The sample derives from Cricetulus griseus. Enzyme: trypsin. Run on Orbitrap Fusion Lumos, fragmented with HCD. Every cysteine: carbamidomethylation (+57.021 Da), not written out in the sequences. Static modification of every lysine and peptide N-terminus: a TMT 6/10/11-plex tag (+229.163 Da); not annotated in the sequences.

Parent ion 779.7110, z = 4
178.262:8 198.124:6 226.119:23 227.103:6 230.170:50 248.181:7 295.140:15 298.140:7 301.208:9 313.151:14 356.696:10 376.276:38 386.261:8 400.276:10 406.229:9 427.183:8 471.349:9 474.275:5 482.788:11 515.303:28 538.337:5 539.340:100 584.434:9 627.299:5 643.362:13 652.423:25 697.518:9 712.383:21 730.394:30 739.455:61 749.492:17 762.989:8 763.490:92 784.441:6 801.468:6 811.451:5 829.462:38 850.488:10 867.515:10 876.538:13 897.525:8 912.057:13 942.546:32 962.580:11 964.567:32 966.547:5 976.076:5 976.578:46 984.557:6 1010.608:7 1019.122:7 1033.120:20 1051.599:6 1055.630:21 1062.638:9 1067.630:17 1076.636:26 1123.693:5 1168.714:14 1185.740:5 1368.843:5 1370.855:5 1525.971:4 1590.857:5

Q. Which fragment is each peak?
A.
- 376.276: y1+
- 539.340: y2+
- 652.423: y3+
- 739.455: y4+
- 867.515: y5+
- 964.567: y6+
- 482.788: y6++
- 1051.599: y7+
- 1590.857: y12+
- 301.208: b1+
- 400.276: b2+
- 515.303: b3+
- 643.362: b4+
- 730.394: b5+
- 829.462: b6+
- 942.546: b7+
- 1055.630: b8+
- 1168.714: b9+
- 1525.971: b10+
- 763.490: b10++
- 876.538: b12++
- 912.057: b13++
- 976.578: b14++
- 1033.120: b15++
- 1076.636: b16++
- 850.488: y5-NH3+
- 474.275: y6-NH3++
- 712.383: b5-H2O+
- 811.451: b6-H2O+
- 1067.630: b16-H2O++
- 801.468: a6+
- 198.124: internal PQ-CO
- 226.119: internal PQ
- 227.103: internal PE
- 295.140: internal SPQ-H2O
- 298.140: internal PEA
- 313.151: internal SPQ
- 427.183: internal PEAE
- 471.349: internal LK
- 584.434: internal LLK
- 627.299: internal PEAELS
- 697.518: internal LLLK
- 230.170: intact tag

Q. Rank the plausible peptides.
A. {"AVDQSVLLLKPEAELSPQSIYK": 0.99}

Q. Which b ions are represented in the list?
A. b1, b2, b3, b4, b5, b6, b7, b8, b9, b10, b12, b13, b14, b15 and b16.

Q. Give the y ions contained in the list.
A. y1, y2, y3, y4, y5, y6, y7 and y12.

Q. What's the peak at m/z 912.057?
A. m/z 912.057 is b13++: the first 13 residues (AVDQSVLLLKPEA), charge 2+.